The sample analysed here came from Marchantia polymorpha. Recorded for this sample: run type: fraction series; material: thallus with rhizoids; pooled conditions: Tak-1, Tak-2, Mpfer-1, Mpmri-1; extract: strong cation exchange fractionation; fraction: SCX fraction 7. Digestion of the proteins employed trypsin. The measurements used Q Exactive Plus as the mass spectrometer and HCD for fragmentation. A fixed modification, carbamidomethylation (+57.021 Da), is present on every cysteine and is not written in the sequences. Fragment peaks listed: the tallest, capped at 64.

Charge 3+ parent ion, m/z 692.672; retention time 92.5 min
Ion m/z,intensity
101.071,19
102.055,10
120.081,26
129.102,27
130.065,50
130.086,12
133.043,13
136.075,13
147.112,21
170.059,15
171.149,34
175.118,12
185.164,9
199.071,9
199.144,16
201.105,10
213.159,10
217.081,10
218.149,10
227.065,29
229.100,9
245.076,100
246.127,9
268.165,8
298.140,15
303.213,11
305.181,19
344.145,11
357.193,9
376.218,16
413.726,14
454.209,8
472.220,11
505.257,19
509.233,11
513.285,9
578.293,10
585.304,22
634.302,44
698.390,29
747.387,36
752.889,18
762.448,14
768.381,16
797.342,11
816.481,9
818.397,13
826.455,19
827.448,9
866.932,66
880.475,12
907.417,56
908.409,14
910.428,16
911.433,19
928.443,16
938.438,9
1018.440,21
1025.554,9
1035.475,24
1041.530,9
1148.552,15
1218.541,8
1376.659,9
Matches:
1. EDVPMKDLLQCLEEASAK | confident, 99%
Elemental formula: C87H146N22O32S2; Monoisotopic mass: 2074.9915 Da; Backbone bonds with an ion: 15 of 17; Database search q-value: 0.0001; Species: Marchantia polymorpha; Stretches of unproven order: E1-D2, D7-L8
Peak annotations: imm Q = 101.07, a1 = 102.06, y1-H2O = 129.10, y1-NH3 = 130.09, imm C(cam) = 133.04, y1 = 147.11, PM-CO internal = 201.11, a2 = 217.08, y2 = 218.15, b2-H2O = 227.07, PM internal = 229.10, b2 = 245.08, y3 = 305.18, b3 = 344.15, PMK internal = 357.19, y4 = 376.22, y8++ = 454.21, PMKD internal = 472.22, y5 = 505.26, y9-H2O++ = 509.23, y15+++ = 578.29, PMKDL internal = 585.30, y6 = 634.30, PMKDLL internal = 698.39, y7 = 747.39, y13++ = 752.89, b7-H2O = 797.34, y14++ = 818.40, y15++ = 866.93, y8 = 907.42, b8-H2O = 910.43, b8 = 928.44, y9-NH3 = 1018.44, y9 = 1035.48, b9 = 1041.53, y10 = 1148.55, y12 = 1376.66